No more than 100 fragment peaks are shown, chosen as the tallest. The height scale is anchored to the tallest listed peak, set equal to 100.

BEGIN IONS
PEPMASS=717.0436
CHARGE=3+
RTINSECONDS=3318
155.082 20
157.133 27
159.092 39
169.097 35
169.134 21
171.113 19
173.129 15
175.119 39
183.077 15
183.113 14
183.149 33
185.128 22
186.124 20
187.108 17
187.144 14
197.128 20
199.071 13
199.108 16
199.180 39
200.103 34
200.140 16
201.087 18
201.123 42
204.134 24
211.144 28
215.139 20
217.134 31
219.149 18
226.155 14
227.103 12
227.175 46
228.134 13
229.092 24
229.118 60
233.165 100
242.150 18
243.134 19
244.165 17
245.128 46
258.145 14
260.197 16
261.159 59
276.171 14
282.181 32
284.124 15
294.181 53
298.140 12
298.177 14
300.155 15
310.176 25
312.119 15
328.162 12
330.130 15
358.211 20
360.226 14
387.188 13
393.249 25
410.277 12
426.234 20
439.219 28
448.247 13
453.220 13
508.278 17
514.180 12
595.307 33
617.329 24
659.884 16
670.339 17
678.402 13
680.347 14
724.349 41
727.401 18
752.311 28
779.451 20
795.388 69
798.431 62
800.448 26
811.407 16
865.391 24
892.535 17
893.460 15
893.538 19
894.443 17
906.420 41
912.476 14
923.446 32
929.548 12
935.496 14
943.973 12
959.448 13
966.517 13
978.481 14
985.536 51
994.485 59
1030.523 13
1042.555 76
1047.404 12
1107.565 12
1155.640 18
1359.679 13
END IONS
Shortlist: {"KPAIWMAPFIAQAESDVFK": 0.99}
Mods: none
Calculated monoisotopic mass: 2148.1078 Da
Precursor mass error: +0.6 ppm
Peak assignments:
imm W 159.092
y3 2+ 197.128
b2 226.155
y2-H2O 276.171
internal PAI 282.181
y2 294.181
internal PFI 358.211
y3 393.249
b4 410.277
b8 2+ 448.247
y8-H2O 2+ 453.220
y4 508.278
y5 595.307
internal PAIWMA 670.339
y6 724.349
b6 727.401
y7 795.388
b7 798.431
y8-NH3 906.420
y8 923.446
y9 994.485
b9 1042.555
y10 1107.565
b10 1155.640

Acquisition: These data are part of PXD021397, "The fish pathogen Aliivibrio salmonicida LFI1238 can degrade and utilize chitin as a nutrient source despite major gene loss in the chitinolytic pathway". The sample comes from Aliivibrio salmonicida LFI1238. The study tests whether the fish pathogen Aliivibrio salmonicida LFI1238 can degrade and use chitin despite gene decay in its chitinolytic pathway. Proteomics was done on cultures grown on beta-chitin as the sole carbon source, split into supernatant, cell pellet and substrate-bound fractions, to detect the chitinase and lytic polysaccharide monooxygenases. Sample details: strain: LFI1238; medium: minimal medium with 1% beta-chitin as sole carbon source; time: mid-exponential phase. The proteins underwent trypsin digestion. Fragmentation: HCD; instrument: Q Exactive.